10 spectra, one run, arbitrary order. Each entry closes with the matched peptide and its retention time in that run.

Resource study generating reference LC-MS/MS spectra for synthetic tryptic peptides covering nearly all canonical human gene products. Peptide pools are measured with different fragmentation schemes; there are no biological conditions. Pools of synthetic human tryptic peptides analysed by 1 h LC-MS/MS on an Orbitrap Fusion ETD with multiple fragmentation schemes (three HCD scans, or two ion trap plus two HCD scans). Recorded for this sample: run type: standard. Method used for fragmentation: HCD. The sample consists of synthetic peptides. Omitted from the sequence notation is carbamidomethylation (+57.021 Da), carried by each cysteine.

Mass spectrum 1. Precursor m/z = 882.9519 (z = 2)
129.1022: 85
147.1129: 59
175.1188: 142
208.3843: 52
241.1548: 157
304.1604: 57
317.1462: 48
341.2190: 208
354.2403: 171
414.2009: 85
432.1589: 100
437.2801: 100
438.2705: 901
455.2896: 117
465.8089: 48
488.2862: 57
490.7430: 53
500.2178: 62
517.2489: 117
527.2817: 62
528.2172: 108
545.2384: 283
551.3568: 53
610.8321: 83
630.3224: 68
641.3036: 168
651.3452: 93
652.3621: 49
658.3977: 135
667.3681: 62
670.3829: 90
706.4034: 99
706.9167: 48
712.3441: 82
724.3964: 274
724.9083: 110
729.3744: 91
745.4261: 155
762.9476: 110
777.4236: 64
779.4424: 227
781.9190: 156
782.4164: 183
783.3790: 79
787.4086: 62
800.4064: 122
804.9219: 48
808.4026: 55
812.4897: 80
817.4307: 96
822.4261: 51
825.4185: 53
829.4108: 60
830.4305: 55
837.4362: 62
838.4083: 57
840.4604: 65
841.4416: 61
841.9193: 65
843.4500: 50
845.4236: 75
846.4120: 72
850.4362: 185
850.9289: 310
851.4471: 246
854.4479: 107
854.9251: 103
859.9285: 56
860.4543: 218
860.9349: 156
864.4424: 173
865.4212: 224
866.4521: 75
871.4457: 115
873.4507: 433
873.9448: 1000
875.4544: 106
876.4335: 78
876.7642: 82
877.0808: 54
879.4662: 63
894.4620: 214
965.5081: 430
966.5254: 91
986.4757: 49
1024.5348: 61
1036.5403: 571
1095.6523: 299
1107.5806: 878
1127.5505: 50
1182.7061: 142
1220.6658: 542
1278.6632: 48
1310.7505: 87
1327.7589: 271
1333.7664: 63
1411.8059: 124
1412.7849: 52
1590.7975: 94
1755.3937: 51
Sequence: MADNLLAAADKYALER
Match probability: 99%
Next best: none in contention
Fragment matches:
175.1188	y1
304.1604	y2
488.2862	y4
651.3452	y5
779.4424	y6
894.4620	y7
965.5081	y8
1036.5403	y9
1107.5806	y10
1220.6658	y11
610.8321	y11²⁺
1333.7664	y12
667.3681	y12²⁺
724.3964	y13²⁺
781.9190	y14²⁺
817.4307	y15²⁺
432.1589	b4
545.2384	b5
729.3744	b7
800.4064	b8
871.4457	b9
986.4757	b10
1590.7975	b15
528.2172	b5-NH3
641.3036	b6-NH3
712.3441	b7-NH3
783.3790	b8-NH3
517.2489	a5
873.9448	parent-H2O²⁺
341.2190	int NLL
414.2009	int ADNL
782.4164	y14²⁺ iso1
RT (min): 43.9

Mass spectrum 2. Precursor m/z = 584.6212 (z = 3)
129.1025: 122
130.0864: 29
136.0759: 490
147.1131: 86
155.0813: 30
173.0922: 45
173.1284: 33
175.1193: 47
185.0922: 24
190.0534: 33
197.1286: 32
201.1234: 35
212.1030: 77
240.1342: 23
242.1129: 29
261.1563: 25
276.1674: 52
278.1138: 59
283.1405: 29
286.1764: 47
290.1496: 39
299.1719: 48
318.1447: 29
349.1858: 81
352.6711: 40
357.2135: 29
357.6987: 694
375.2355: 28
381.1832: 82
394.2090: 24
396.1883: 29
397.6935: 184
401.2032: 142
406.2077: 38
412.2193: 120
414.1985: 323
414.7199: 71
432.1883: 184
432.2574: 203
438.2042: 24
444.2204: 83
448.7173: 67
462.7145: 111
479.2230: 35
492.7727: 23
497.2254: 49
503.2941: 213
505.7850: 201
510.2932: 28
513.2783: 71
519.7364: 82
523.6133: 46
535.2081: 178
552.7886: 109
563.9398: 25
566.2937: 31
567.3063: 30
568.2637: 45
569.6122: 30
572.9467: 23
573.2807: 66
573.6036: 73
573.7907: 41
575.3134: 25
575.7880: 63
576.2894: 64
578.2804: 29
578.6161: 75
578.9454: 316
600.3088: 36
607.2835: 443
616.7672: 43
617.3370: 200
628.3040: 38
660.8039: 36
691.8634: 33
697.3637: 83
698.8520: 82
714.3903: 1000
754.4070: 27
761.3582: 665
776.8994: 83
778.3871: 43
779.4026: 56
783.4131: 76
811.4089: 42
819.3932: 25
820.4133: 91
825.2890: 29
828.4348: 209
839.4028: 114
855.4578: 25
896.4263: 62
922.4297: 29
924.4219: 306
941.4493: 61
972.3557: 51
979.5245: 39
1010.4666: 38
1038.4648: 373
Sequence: SRAEYPGYNPNAGVTR
Match probability: 99%
Next best: none in contention
Fragment matches:
175.1193	y1
276.1674	y2
375.2355	y3
432.2574	y4
503.2941	y5
617.3370	y6
714.3903	y7
357.6987	y7²⁺
828.4348	y8
414.7199	y8²⁺
444.2204	b4
607.2835	b5
352.6711	b6²⁺
761.3582	b7
381.1832	b7²⁺
924.4219	b8
462.7145	b8²⁺
1038.4648	b9
519.7364	b9²⁺
568.2637	b10²⁺
660.8039	b12²⁺
600.3088	y6-NH3
697.3637	y7-NH3
349.1858	y7-NH3²⁺
811.4089	y8-NH3
406.2077	y8-NH3²⁺
616.7672	b11-NH3²⁺
896.4263	a8
1010.4666	a9
578.6161	parent-H2O³⁺
578.9454	parent-NH3³⁺
155.0813	int PG
173.1284	int VT-CO
201.1234	int VT
212.1030	int NP
278.1138	int YN
283.1405	int PNA
318.1447	int YPG
432.1883	int PGYN
136.0759	Imm-Y
RT (min): 22.8

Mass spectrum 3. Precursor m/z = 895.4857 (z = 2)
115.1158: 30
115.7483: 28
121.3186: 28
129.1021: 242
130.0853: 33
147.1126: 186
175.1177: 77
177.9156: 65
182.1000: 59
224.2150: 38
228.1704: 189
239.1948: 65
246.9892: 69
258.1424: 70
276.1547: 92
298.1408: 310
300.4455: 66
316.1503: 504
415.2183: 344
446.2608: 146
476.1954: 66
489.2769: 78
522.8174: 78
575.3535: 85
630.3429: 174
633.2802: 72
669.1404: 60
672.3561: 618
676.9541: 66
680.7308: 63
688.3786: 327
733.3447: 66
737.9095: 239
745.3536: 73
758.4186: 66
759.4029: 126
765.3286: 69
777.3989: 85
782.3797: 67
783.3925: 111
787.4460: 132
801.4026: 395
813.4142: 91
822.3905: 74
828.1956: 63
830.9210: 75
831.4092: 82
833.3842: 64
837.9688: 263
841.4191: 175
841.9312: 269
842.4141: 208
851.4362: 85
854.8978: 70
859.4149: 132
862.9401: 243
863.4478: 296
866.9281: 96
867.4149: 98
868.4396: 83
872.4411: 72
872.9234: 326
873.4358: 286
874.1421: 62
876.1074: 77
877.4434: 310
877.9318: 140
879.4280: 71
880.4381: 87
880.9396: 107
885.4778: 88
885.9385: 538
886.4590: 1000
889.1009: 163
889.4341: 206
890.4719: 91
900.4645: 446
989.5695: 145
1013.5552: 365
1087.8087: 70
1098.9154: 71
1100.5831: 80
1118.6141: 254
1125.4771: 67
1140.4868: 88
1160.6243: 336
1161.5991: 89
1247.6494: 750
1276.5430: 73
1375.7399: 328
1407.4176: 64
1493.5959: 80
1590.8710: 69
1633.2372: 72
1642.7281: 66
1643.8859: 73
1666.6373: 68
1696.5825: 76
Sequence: DTVVKSFLVEPEGIEK
Match probability: 99%
Next best: none in contention
Fragment matches:
147.1126	y1
276.1547	y2
446.2608	y4
672.3561	y6
801.4026	y7
900.4645	y8
1013.5552	y9
1160.6243	y10
1247.6494	y11
1375.7399	y12
688.3786	y12²⁺
737.9095	y13²⁺
787.4460	y14²⁺
837.9688	y15²⁺
316.1503	b3
415.2183	b4
630.3429	b6
989.5695	b9
1118.6141	b10
129.1021	y1-H2O
130.0853	y1-NH3
258.1424	y2-H2O
783.3925	y7-H2O
298.1408	b3-H2O
759.4029	b7-H2O
1100.5831	b10-H2O
813.4142	b15-H2O²⁺
228.1704	int VK
RT (min): 41.6

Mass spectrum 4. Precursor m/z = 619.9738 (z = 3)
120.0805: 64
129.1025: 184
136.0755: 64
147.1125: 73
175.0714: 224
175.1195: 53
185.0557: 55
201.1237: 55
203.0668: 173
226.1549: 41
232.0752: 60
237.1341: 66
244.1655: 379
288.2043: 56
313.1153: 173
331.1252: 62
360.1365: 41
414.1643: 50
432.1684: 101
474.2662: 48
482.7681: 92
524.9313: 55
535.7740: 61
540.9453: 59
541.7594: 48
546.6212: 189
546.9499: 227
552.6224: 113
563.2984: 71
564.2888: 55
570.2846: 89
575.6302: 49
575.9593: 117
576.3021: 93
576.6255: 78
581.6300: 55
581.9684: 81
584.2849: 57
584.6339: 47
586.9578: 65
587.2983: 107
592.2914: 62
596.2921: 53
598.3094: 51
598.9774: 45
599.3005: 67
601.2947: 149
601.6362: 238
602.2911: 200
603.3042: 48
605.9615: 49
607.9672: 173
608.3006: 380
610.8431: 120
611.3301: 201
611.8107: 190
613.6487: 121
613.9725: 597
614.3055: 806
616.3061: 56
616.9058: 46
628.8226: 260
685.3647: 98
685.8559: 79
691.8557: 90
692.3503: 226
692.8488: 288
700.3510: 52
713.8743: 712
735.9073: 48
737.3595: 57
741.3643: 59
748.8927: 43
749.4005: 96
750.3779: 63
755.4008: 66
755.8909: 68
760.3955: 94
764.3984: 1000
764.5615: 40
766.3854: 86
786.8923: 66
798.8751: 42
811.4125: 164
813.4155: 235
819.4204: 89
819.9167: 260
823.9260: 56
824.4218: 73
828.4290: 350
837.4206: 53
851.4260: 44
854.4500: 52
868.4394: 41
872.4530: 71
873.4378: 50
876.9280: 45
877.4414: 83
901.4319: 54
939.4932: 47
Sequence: DSQTGLYEAKCTFIPK
Match probability: 99%
Next best: none in contention
Fragment matches:
147.1125	y1
244.1655	y2
482.7681	y8²⁺
628.8226	y10²⁺
685.3647	y11²⁺
713.8743	y12²⁺
764.3984	y13²⁺
828.4290	y14²⁺
552.6224	y14³⁺
581.6300	y15³⁺
203.0668	b2
331.1252	b3
432.1684	b4
129.1025	y1-H2O
226.1549	y2-H2O
755.4008	y13-H2O²⁺
755.8909	y13-NH3²⁺
819.4204	y14-H2O²⁺
819.9167	y14-NH3²⁺
185.0557	b2-H2O
313.1153	b3-H2O
414.1643	b4-H2O
798.8751	b14-H2O²⁺
175.0714	a2
613.9725	parent-H2O³⁺
614.3055	parent-NH3³⁺
120.0805	Imm-F
136.0755	Imm-Y
581.9684	y15³⁺ iso1
RT (min): 34.8

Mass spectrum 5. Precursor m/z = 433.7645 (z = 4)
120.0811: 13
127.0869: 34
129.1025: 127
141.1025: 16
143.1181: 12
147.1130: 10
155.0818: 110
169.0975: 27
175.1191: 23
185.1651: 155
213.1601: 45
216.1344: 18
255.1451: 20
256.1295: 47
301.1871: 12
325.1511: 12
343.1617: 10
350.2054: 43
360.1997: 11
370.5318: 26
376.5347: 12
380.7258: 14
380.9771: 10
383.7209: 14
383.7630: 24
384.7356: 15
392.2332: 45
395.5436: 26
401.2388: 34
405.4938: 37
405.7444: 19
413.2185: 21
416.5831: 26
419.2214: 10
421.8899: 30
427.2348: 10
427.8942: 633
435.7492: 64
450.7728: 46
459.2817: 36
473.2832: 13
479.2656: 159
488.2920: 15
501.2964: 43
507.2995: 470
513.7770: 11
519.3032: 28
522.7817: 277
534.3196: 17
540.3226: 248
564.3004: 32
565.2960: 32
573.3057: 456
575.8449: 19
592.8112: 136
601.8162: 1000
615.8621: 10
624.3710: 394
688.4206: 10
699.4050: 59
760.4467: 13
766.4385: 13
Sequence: IVGSKPLHVTLGQARR
Match probability: 99%
Next best: none in contention
Fragment matches:
175.1191	y1
401.2388	y7²⁺
450.7728	y8²⁺
519.3032	y9²⁺
575.8449	y10²⁺
624.3710	y11²⁺
416.5831	y11³⁺
688.4206	y12²⁺
459.2817	y12³⁺
488.2920	y13³⁺
760.4467	y14²⁺
507.2995	y14³⁺
380.7258	y14⁴⁺
540.3226	y15³⁺
405.4938	y15⁴⁺
213.1601	b2
392.2332	y7-H2O²⁺
615.8621	y11-NH3²⁺
185.1651	a2
380.9771	y14⁴⁺ iso1
405.7444	y15⁴⁺ iso1
RT (min): 23.3

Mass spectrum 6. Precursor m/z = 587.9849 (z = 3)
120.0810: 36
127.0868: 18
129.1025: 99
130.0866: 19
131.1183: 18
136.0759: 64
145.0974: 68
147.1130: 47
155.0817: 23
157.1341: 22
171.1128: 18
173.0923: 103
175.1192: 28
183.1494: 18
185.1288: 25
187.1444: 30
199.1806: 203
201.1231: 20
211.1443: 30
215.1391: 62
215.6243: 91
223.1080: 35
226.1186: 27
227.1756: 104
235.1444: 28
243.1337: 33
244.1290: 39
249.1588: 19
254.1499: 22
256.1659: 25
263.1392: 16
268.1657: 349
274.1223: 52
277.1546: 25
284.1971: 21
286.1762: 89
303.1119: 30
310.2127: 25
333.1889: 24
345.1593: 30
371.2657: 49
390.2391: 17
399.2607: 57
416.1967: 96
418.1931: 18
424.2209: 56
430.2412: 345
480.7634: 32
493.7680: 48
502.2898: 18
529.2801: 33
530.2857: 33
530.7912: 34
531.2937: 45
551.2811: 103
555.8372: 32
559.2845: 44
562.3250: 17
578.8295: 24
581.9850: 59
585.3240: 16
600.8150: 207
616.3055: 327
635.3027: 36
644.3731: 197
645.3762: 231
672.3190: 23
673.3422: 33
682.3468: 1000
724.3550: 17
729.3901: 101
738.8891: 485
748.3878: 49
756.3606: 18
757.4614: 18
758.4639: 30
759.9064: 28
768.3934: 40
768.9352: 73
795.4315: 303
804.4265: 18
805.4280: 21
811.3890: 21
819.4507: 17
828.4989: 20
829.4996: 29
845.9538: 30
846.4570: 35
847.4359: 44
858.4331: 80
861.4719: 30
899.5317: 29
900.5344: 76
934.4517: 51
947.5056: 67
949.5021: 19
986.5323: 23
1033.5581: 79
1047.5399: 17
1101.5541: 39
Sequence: ATLIYVDKEIGEPGTR
Match probability: 99%
Next best: none in contention
Fragment matches:
175.1192	y1
333.1889	y3
430.2412	y4
215.6243	y4²⁺
559.2845	y5
616.3055	y6
729.3901	y7
858.4331	y8
986.5323	y9
493.7680	y9²⁺
1101.5541	y10
551.2811	y10²⁺
600.8150	y11²⁺
682.3468	y12²⁺
738.8891	y13²⁺
795.4315	y14²⁺
845.9538	y15²⁺
173.0923	b2
286.1762	b3
399.2607	b4
562.3250	b5
1033.5581	b9
673.3422	y12-H2O²⁺
155.0817	b2-H2O
268.1657	b3-H2O
145.0974	a2
371.2657	a4
581.9850	parent-H2O³⁺
171.1128	int IG
187.1444	int TL-CO
199.1806	int LI-CO
215.1391	int TL
227.1756	int LI
235.1444	int YV-CO
243.1337	int EI
244.1290	int DK
249.1588	int IY-CO
263.1392	int YV
277.1546	int IY
390.2391	int LIY
136.0759	Imm-Y
846.4570	y15²⁺ iso1
RT (min): 35.2

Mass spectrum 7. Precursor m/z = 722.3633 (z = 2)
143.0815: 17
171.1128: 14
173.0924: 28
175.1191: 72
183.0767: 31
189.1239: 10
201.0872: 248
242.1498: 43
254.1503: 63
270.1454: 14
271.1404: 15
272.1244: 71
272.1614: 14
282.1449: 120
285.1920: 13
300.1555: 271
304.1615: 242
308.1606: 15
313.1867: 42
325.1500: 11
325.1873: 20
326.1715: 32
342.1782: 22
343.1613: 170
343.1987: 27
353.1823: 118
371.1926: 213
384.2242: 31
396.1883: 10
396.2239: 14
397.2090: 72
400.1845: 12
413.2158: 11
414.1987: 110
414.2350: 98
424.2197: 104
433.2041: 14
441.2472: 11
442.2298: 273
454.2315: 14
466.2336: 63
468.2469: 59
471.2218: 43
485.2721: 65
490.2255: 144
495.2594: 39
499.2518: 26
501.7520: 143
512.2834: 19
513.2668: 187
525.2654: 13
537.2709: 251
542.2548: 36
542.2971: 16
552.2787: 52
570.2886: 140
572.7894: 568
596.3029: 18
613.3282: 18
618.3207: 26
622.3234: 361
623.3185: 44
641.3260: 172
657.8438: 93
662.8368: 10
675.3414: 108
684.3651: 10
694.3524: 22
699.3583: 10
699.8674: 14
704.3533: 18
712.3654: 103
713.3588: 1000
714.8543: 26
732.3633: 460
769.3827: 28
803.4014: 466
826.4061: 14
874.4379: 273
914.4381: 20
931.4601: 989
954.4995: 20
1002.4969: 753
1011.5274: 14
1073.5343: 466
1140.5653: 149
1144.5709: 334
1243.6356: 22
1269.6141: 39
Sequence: EAVAAAGAAGGKGEER
Match probability: 99%
Next best: none in contention
Fragment matches:
175.1191	y1
304.1615	y2
433.2041	y3
490.2255	y4
618.3207	y5
675.3414	y6
732.3633	y7
803.4014	y8
874.4379	y9
931.4601	y10
466.2336	y10²⁺
1002.4969	y11
501.7520	y11²⁺
1073.5343	y12
537.2709	y12²⁺
1144.5709	y13
572.7894	y13²⁺
1243.6356	y14
622.3234	y14²⁺
657.8438	y15²⁺
201.0872	b2
300.1555	b3
371.1926	b4
442.2298	b5
513.2668	b6
570.2886	b7
641.3260	b8
712.3654	b9
769.3827	b10
826.4061	b11
954.4995	b12
1011.5274	b13
1140.5653	b14
1269.6141	b15
914.4381	y10-NH3
183.0767	b2-H2O
282.1449	b3-H2O
353.1823	b4-H2O
424.2197	b5-H2O
495.2594	b6-H2O
552.2787	b7-H2O
623.3185	b8-H2O
694.3524	b9-H2O
173.0924	a2
272.1614	a3
343.1987	a4
414.2350	a5
485.2721	a6
542.2971	a7
613.3282	a8
684.3651	a9
713.3588	parent-H2O²⁺
143.0815	int AA
171.1128	int AV
242.1498	int AVA
271.1404	int AAAG
313.1867	int AVAA
RT (min): 13.2

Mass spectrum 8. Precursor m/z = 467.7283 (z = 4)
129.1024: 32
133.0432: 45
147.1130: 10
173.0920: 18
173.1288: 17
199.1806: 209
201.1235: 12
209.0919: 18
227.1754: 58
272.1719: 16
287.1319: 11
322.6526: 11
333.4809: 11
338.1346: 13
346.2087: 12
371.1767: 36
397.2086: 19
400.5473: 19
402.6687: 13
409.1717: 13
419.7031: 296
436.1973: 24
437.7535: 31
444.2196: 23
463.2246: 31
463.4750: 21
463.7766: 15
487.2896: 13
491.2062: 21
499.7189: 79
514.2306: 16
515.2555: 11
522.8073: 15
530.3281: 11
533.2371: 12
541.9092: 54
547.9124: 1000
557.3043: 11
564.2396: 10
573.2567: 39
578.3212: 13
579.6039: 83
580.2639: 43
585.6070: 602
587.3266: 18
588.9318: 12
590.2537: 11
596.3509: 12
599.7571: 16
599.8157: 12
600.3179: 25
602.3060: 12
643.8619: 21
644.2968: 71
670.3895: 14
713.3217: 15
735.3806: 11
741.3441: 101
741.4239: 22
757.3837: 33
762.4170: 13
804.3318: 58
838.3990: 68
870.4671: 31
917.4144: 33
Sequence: LLTRADAECPPAHTCR
Match probability: 99%
Next best: none in contention
Fragment matches:
436.1973	y3
573.2567	y4
287.1319	y4²⁺
644.2968	y5
322.6526	y5²⁺
741.3441	y6
371.1767	y6²⁺
838.3990	y7
419.7031	y7²⁺
499.7189	y8²⁺
333.4809	y8³⁺
564.2396	y9²⁺
599.7571	y10²⁺
514.2306	y13³⁺
547.9124	y14³⁺
585.6070	y15³⁺
227.1754	b2
670.3895	b6
741.4239	b7
870.4671	b8
491.2062	y8-NH3²⁺
199.1806	a2
463.2246	parent-H2O⁴⁺
463.4750	parent-NH3⁴⁺
444.2196	int TRAD
133.0432	Imm-C(cam)
RT (min): 19.0

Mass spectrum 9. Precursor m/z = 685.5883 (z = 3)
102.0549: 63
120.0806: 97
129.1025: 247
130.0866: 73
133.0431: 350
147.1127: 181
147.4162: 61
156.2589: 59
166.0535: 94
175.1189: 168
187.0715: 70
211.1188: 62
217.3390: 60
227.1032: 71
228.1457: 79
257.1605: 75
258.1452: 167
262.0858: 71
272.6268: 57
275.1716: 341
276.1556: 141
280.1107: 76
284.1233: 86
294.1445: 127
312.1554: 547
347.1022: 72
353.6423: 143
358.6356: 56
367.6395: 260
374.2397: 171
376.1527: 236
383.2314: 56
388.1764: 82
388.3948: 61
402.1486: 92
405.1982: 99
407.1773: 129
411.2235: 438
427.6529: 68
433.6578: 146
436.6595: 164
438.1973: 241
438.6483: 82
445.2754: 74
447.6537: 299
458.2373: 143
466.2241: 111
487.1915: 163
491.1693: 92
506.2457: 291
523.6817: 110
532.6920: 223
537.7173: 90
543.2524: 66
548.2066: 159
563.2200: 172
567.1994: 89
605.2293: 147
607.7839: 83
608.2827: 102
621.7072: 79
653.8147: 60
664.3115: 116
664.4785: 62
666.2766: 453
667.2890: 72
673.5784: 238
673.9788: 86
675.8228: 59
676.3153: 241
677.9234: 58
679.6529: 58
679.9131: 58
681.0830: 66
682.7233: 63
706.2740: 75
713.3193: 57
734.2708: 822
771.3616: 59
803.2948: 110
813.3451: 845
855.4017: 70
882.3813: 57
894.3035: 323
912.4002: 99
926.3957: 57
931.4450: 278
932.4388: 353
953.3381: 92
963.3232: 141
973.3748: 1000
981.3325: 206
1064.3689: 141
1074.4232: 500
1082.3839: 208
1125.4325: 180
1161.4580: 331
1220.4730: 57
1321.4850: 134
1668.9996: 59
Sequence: ARCCGECSTCFCTEEK
Match probability: 99%
Next best: none in contention
Fragment matches:
147.1127	y1
276.1556	y2
405.1982	y3
506.2457	y4
666.2766	y5
813.3451	y6
407.1773	y6²⁺
973.3748	y7
487.1915	y7²⁺
1074.4232	y8
537.7173	y8²⁺
1161.4580	y9
1321.4850	y10
228.1457	b2
388.1764	b3
548.2066	b4
605.2293	b5
734.2708	b6
367.6395	b6²⁺
894.3035	b7
447.6537	b7²⁺
981.3325	b8
491.1693	b8²⁺
1082.3839	b9
621.7072	b10²⁺
129.1025	y1-H2O
130.0866	y1-NH3
258.1452	y2-H2O
211.1188	b2-NH3
358.6356	b6-H2O²⁺
438.6483	b7-H2O²⁺
963.3232	b8-H2O
1064.3689	b9-H2O
532.6920	b9-H2O²⁺
706.2740	a6
953.3381	a8
679.9131	parent-NH3³⁺
187.0715	int GE
262.0858	int TC
347.1022	int CGE
102.0549	Imm-E
120.0806	Imm-F
133.0431	Imm-C(cam)
RT (min): 19.0

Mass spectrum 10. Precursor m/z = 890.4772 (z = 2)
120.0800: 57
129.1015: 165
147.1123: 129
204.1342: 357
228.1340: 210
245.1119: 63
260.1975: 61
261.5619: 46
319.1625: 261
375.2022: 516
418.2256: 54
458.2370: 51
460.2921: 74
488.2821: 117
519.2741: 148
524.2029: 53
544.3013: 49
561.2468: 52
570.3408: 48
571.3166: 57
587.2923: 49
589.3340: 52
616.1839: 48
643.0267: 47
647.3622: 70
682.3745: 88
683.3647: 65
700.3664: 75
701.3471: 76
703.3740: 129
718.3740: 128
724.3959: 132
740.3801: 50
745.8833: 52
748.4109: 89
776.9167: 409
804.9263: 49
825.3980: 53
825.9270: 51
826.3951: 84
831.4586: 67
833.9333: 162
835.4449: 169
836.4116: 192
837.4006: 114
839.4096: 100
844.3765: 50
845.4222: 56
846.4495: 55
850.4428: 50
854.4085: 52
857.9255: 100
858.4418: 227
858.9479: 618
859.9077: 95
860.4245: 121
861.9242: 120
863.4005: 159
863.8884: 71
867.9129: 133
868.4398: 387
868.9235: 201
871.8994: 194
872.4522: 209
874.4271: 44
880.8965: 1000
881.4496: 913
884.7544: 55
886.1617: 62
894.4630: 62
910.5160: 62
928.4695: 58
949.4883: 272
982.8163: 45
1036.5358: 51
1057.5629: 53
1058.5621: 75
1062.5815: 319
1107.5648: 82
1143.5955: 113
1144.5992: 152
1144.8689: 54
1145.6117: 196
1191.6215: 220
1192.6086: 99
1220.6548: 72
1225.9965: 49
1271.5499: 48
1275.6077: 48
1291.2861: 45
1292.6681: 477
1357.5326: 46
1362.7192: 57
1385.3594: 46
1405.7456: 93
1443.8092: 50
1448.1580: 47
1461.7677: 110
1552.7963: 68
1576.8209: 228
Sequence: INFLTELNSTKTVDGK
Match probability: 99%
Next best: none in contention
Fragment matches:
147.1123	y1
204.1342	y2
319.1625	y3
418.2256	y4
519.2741	y5
647.3622	y6
748.4109	y7
835.4449	y8
949.4883	y9
1062.5815	y10
1191.6215	y11
1292.6681	y12
1405.7456	y13
703.3740	y13²⁺
1552.7963	y14
776.9167	y14²⁺
833.9333	y15²⁺
228.1340	b2
375.2022	b3
488.2821	b4
589.3340	b5
718.3740	b6
831.4586	b7
1362.7192	b12
1461.7677	b13
1576.8209	b14
129.1015	y1-H2O
571.3166	b5-H2O
700.3664	b6-H2O
701.3471	b6-NH3
928.4695	b8-NH3
460.2921	a4
120.0800	Imm-F
RT (min): 41.6